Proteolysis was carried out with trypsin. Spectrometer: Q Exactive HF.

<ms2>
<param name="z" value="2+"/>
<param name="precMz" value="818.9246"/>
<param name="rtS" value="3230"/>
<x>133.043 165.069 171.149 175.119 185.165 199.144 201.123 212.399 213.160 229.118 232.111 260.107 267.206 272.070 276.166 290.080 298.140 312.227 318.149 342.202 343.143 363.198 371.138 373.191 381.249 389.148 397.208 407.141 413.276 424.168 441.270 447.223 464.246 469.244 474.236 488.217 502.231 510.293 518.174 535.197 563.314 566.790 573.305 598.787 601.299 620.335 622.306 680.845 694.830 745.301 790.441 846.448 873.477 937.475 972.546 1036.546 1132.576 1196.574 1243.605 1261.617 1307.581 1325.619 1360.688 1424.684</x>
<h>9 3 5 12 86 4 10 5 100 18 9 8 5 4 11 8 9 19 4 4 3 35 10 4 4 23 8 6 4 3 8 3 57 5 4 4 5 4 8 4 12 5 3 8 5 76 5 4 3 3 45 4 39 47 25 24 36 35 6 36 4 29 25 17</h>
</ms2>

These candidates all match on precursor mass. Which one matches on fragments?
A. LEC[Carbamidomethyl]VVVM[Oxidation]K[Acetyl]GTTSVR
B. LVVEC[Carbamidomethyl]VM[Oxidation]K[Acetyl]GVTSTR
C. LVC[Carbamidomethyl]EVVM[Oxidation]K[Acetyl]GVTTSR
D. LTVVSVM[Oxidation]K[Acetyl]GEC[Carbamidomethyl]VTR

B fits best.

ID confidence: high
Labelled peaks: 213.160 b2, 185.165 a2, 620.335 y6, 464.246 y4, 937.475 y8, 790.441 y7, 873.477 y8-64, 1132.576 y10-64, 1261.617 y11-64, 363.198 y3, 1196.574 y10, 1325.619 y11, 1360.688 y12-64, 972.546 y9-64, 1036.546 y9, 389.148 int. VEC[Carbamidomethyl], 312.227 b3, 229.118 int. VE, 1424.684 y12, 175.119 y1, 563.314 y5, 276.166 y2, 371.138 int. VEC[Carbamidomethyl]-18, 201.123 int. VT, 232.111 int. C[Carbamidomethyl]V-28, 133.043 imm. C(cam), 441.270 b4, 598.787 y10^2+, 260.107 int. C[Carbamidomethyl]V, 290.080 int. EC[Carbamidomethyl], 407.141 int. C[Carbamidomethyl]VM[Oxidation], 469.244 y8^2+, 601.299 b5, 566.790 y10-64^2+, 171.149 int. VV-28, 199.144 int. VV, 488.217 int. VVEC[Carbamidomethyl], 413.276 a4, 318.149 int. M[Oxidation]K[Acetyl], 272.070 int. EC[Carbamidomethyl]-18, 474.236 int. VM[Oxidation]K[Acetyl]G, 573.305 a5, 447.223 y4-17